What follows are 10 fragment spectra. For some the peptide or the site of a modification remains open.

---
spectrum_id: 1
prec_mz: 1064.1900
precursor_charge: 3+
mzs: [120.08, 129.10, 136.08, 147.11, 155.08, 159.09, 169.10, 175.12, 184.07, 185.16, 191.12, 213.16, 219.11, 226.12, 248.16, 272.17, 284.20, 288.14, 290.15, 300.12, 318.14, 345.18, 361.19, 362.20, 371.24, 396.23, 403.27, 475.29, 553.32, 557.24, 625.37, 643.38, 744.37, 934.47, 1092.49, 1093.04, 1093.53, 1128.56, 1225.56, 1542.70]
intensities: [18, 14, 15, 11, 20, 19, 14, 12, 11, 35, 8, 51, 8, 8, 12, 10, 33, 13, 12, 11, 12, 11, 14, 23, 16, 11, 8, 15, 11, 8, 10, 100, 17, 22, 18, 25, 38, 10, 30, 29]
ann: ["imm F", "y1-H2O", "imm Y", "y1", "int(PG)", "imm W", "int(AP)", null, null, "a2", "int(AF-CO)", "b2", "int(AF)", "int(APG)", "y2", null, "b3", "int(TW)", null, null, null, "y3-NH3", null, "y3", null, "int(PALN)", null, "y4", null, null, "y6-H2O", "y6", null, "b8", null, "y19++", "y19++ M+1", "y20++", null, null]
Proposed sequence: IVAFSETWAPGYPGWC(+57.02)WARPVDPALNTK via the M+1 peak
Match probability: 0.90
Mods: carbamidomethylation on C16
Matched intensity: 71%
Cleavages seen: 9 of 27
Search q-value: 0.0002
Protein: Arylacetonitrilase (B23G1.100, V5IPE4)
Organism: Neurospora crassa

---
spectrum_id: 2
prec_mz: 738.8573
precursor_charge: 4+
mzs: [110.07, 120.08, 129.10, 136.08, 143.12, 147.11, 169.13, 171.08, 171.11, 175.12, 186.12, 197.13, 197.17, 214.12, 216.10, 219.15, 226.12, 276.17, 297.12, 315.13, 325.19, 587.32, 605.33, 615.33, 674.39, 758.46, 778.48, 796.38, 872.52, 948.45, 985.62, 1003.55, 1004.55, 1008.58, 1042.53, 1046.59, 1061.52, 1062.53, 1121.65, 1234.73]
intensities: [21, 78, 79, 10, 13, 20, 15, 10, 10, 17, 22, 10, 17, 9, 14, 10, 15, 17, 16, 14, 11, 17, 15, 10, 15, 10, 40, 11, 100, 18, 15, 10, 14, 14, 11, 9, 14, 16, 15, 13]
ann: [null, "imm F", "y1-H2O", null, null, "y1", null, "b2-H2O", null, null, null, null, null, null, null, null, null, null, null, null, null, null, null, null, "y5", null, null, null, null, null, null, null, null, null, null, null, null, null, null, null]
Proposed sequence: TSVSVGTPVADQFADEEAEDQVEELRK via the M+3 peak
Match probability: 0.45
Competing matches: anything else [0.55]

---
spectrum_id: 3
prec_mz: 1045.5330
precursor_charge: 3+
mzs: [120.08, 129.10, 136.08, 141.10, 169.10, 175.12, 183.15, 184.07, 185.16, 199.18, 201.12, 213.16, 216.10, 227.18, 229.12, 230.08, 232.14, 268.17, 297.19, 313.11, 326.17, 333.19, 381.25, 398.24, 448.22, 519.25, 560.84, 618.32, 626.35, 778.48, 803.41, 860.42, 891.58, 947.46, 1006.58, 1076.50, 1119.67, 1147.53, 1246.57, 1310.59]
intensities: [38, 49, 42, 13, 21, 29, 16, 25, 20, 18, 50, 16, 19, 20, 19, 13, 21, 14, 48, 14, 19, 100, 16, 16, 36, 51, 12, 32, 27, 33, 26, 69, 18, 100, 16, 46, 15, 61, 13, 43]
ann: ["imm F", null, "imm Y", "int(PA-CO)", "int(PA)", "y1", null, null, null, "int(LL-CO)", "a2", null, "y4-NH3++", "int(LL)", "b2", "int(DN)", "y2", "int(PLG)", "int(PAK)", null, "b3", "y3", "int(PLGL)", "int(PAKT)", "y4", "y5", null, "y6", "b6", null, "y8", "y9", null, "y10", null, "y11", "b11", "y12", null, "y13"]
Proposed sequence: DLPAKTPLGLLLDNTNFYAESGGQVADTGR via the M+1 peak
Match probability: 0.85
Competing matches: DLPAKTPLGLLLDN(+0.98)TNFYAESGGQVADTGR [0.05]
Mods: none
Matched intensity: 81%
Cleavages seen: 16 of 29
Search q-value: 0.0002
Protein: Alanine--tRNA ligase (ALA1, Q7SHP9)
Organism: Neurospora crassa

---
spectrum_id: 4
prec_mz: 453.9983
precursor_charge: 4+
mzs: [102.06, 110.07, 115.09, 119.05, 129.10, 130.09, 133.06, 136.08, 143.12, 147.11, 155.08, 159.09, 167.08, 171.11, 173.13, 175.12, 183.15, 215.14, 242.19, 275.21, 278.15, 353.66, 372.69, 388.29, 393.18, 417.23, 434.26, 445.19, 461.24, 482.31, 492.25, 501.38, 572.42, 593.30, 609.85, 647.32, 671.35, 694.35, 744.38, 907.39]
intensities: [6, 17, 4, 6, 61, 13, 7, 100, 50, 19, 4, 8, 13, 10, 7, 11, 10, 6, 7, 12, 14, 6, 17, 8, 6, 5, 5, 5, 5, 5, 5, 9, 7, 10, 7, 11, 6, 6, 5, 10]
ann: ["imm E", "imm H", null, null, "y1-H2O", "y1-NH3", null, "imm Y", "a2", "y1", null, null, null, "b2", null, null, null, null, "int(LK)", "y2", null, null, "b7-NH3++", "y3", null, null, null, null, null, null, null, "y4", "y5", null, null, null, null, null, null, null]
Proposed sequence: AVPLNHEDSNYALLKK via the M+1 peak
Match probability: 0.85
Competing matches: anything else [0.15]
Mods: none
Matched intensity: 64%
Cleavages seen: 6 of 15
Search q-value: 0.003
Protein: 6-phosphogluconolactonase (ppm-1, Q7RYP0)
Organism: Neurospora crassa

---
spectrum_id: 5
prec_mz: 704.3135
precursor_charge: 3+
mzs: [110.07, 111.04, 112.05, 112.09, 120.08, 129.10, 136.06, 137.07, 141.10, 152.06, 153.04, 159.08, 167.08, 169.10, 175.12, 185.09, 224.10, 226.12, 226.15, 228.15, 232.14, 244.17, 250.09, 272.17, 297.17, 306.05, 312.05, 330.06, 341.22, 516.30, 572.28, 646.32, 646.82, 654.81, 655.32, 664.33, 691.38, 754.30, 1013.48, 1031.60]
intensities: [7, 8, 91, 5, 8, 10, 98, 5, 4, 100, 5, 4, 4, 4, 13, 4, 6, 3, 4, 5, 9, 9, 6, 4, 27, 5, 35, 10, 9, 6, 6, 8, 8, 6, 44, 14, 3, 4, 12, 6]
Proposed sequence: unassigned

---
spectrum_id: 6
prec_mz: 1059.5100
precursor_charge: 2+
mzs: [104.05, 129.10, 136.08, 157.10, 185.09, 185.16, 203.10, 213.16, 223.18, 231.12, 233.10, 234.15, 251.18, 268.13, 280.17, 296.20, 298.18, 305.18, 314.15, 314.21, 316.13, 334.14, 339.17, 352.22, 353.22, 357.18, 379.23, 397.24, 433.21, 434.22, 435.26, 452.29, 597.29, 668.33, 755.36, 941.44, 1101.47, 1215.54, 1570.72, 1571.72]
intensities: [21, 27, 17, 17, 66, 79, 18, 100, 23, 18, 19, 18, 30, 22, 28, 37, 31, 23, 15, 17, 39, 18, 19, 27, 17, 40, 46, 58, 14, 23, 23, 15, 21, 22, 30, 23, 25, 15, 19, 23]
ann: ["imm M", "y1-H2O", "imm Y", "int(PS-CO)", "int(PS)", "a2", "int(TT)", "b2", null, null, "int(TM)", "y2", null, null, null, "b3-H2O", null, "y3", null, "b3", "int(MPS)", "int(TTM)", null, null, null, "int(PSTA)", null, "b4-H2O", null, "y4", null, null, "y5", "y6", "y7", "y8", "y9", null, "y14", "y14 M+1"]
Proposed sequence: VLTTMPSTAIC(+57.02)WSAYEASK via the M+2 peak
Match probability: 0.99
Mods: carbamidomethylation on C11
Matched intensity: 70%
Cleavages seen: 11 of 18
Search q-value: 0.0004
Protein: Mitoferrin-1 (NCU02423, Q7S4D6)
Organism: Neurospora crassa

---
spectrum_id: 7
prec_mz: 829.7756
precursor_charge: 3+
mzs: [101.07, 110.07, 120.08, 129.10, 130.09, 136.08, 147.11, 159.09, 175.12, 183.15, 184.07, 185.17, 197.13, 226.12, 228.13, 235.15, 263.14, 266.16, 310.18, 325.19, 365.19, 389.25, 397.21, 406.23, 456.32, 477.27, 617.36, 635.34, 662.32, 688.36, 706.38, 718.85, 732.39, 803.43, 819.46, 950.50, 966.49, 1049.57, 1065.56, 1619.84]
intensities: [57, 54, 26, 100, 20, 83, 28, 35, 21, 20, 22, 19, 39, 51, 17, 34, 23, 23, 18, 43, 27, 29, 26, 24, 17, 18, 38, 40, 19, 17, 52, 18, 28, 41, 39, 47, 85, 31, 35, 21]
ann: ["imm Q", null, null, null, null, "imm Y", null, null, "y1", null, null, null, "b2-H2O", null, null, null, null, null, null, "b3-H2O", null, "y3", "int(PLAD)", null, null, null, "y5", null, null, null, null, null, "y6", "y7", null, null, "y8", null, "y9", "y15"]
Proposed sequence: LTQPLADKPSAEGIVYADLDLTR via the M+1 peak
Match probability: 0.90
Mods: none
Matched intensity: 39%
Cleavages seen: 8 of 22
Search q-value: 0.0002
Protein: Arylacetonitrilase (B23G1.100, V5IPE4)
Organism: Neurospora crassa

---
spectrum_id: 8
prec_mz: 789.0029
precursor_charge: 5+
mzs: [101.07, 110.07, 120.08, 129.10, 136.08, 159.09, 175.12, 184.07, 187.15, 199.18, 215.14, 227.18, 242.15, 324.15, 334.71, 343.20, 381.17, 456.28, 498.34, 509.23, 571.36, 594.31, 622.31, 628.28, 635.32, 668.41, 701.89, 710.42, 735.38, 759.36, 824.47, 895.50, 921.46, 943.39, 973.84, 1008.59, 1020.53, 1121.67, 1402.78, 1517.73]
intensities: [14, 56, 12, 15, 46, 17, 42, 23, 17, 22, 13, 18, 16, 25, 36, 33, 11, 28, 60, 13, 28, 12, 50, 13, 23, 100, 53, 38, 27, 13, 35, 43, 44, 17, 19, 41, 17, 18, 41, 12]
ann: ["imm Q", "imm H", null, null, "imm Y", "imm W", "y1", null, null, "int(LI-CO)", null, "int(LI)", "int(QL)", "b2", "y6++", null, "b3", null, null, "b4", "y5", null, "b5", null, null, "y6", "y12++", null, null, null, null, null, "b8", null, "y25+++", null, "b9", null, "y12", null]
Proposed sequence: WHGQLIADVPPGEAYWVLETHHPPTYYIPPSLVR via the M+2 peak
Match probability: 0.90
Mods: none
Matched intensity: 58%
Cleavages seen: 10 of 33
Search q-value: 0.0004
Protein: DUF427 domain-containing protein (NCU01855, Q7SD13)
Organism: Neurospora crassa

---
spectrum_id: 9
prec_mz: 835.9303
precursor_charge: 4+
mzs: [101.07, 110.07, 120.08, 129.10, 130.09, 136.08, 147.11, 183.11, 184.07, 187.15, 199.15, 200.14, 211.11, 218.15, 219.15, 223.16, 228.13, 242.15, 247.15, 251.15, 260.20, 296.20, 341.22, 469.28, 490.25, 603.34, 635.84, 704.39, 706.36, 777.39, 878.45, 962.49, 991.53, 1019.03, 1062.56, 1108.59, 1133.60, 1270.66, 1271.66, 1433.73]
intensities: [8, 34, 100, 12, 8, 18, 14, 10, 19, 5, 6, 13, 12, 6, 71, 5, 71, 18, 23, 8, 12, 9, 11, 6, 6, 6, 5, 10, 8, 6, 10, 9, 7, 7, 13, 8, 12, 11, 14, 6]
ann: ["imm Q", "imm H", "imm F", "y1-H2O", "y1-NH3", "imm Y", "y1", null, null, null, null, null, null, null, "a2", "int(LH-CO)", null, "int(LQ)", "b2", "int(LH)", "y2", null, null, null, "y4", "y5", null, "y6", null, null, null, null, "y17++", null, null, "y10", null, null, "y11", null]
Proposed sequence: FVLSNGHAC(+57.02)MLQYALLHLYGYALTIDDLK via the M+1 peak
Match probability: 0.65
Competing matches: FVLSN(+0.98)GHAC(+57.02)MLQYALLHLYGYALTIDDLK [0.20]
Protein: Transketolase (NCU01328, F5HDV2)
Organism: Neurospora crassa

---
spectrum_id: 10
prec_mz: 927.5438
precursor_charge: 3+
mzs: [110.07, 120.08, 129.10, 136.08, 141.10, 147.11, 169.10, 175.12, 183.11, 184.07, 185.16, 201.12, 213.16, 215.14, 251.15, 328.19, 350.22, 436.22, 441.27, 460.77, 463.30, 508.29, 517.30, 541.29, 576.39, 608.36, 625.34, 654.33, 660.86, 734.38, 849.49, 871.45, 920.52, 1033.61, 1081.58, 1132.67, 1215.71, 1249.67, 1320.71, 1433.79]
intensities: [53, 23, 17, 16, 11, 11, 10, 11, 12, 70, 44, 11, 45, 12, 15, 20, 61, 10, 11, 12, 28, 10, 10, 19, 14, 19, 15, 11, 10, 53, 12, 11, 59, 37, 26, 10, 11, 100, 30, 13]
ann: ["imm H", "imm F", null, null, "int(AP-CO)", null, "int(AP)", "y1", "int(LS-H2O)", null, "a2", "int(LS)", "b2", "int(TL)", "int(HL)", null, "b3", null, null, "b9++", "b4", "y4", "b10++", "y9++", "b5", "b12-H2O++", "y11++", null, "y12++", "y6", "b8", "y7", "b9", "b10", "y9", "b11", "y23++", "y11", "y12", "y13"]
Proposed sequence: LVHLLSADALVTLIAPAPLHPEVSFR via the M+1 peak
Match probability: 0.90
Mods: none
Matched intensity: 83%
Cleavages seen: 16 of 25
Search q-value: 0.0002
Protein: precorrin-2 dehydrogenase (NCU07585, Q7SBH1)
Organism: Neurospora crassa

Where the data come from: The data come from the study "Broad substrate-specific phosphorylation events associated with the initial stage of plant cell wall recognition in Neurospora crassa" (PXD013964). The sample material stems from Neurospora crassa. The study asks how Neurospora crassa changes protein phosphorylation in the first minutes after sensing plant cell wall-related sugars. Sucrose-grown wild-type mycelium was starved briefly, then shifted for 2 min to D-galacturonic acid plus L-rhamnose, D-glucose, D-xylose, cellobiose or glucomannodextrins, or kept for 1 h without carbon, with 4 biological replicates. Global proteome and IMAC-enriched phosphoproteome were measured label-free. Proteolytic enzyme: trypsin. MS instrument: Q Exactive.